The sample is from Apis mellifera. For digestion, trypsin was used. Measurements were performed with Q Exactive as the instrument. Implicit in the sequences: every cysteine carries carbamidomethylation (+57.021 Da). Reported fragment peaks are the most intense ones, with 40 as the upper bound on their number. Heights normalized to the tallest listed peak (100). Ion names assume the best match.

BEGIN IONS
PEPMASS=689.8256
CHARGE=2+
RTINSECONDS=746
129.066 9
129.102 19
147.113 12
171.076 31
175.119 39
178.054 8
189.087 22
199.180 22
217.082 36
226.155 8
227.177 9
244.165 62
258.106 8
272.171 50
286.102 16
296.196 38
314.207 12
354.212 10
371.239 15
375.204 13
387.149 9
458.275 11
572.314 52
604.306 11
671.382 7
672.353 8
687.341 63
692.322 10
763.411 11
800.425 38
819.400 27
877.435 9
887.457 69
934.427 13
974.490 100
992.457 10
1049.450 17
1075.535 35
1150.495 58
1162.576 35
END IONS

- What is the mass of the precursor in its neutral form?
  A neutral mass of 1377.637 Da follows from (m/z − 1.00728) × 2.

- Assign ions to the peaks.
  175.119: y1
371.239: y3
458.275: y4
572.314: y5
687.341: y6
800.425: y7
887.457: y8
974.490: y9
1075.535: y10
1162.576: y11
217.082: b2
354.212: y3-NH3
286.102: b3-H2O
387.149: b4-H2O
189.087: a2

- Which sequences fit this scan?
  1. TDSTSSIDNSPVR - 99%